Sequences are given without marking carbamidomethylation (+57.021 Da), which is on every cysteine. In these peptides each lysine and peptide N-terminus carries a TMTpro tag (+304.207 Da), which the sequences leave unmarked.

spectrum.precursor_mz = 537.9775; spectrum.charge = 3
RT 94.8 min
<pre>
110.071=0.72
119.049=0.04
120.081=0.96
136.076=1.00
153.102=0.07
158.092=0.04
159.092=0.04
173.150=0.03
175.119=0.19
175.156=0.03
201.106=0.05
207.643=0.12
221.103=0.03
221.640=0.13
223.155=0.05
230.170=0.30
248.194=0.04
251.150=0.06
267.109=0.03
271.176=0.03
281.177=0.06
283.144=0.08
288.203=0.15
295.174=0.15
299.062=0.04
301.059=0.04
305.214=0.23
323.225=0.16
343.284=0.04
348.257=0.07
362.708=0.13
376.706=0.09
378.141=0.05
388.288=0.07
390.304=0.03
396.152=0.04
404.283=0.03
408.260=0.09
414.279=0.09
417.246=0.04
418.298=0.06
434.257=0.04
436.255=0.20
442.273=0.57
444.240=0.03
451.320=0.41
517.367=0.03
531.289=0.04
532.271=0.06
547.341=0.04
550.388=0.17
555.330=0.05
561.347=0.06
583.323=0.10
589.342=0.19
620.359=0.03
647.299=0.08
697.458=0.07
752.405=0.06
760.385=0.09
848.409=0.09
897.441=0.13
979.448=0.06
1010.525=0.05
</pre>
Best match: HFYYFVK - 0.98
Modified residues: only the fixed ones
Formula: C69[13C]14H116N12[15N]4O16
Calculated mass: 1610.9106 Da
Explained intensity: 59%
Bonds covered: 6 of 6
From protein: MOB kinase activator 3A (MOB3A, Q96BX8)
Protein positions: 189-195
Species: Homo sapiens
Measured neutral mass: 1610.911 Da
Order taken from the database: none
Peak identities: imm(H) 110.071 | imm(F) 120.081 | imm(Y) 136.076 | b1++ 221.640 | b2++ 295.174 | cleaved tag 305.214 | b3++ 376.706 | a1 414.279 | b1 442.273 | y1 451.320 | y2 550.388 | a2 561.347 | b2 589.342 | y3 697.458 | b3 752.405
Apparently also in the isolation window: MFYEEHLHLDDEIR (4+, m/z 538.52): y1 175.119 | y2 288.203 | y3 417.246 | y4 532.271 | b2 583.323 | y5 647.299 | y6 760.385 | y7 897.441 | y8 1010.525

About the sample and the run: The origin of the sample is Homo sapiens. The study asks how a gain-of-function mutation in the ubiquitin ligase adaptor KLHL24 causes heart failure. It compares patient-derived induced pluripotent stem cell cardiomyocytes carrying the mutation with gene-repaired isogenic controls by TMT proteomics, and patient left ventricle tissue with control tissue by label-free proteomics. The enzyme used for digestion was trypsin. The instrument in this experiment was Orbitrap Exploris 480; ions were fragmented by HCD.